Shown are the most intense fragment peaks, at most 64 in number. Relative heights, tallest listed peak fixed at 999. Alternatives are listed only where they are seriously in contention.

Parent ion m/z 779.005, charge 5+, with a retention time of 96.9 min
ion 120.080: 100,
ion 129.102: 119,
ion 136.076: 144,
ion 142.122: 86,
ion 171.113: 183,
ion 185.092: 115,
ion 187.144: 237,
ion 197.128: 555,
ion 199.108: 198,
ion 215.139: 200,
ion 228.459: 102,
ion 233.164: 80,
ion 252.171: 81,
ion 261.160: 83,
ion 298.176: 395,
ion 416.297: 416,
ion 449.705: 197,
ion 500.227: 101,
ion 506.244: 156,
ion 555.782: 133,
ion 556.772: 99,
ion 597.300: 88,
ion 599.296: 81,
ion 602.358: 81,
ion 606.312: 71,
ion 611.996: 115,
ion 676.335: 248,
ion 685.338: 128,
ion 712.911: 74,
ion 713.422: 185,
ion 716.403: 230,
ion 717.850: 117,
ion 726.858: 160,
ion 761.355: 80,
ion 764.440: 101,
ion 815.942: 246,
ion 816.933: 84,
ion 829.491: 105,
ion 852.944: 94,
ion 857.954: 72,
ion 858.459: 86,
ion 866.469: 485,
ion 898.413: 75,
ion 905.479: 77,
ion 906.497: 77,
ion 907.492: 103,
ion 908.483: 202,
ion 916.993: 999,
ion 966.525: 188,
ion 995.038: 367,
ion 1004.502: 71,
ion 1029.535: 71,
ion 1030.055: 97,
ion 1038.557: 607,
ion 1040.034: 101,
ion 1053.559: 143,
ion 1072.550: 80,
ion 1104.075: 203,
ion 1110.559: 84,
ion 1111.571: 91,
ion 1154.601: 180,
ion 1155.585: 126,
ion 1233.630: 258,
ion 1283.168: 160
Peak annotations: 416.297: y3 +LRK, 602.358: y5 +AD, 716.403: y6 +N, 829.491: y7 +L, 764.440: y13^2, 815.942: y14^2 +C, 866.469: y15^2 +T, 916.993: y16^2 +T, 966.525: y17^2 +V, 995.038: y18^2 +G, 1038.557: y19^2 +S, 1104.075: y20^2 +M, 1154.601: y21^2 +T, 1233.630: y23^2 +SA, 1283.168: y24^2 +V, 215.139: b2 +LT, 129.102: y1-H2O, 857.954: y15-NH3^2, 908.483: y16-NH3^2, 197.128: b2-H2O, 298.176: b3-H2O, 187.144: a2, 171.113: internal TP-CO, 199.108: internal TP, 120.080: immonium F, 136.076: immonium Y, 858.459: y15-NH3^2 iso1
Potential peptides: {"LTTPTYGDLNHLVSATMSGVTTCLRFPGQLNADLRK": "90%"}
PTMs: none
Chemical formula: C169H276N48O53S2
Backbone bonds with an ion: 16 of 35
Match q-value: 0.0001
Residues whose order the peaks leave open: L1-T2, T3-L12, S14-A15, L24-Q29, A32-D33, L34-K36

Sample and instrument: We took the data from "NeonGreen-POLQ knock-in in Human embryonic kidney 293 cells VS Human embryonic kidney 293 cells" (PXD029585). Organism: Homo sapiens. Sample details: strain: HEK-293T; material: nuclear extract; extract: mNeonGreen-Trap immunoprecipitation. Digestion of the proteins employed trypsin. Spectra were recorded on Orbitrap Exploris 480 using HCD fragmentation.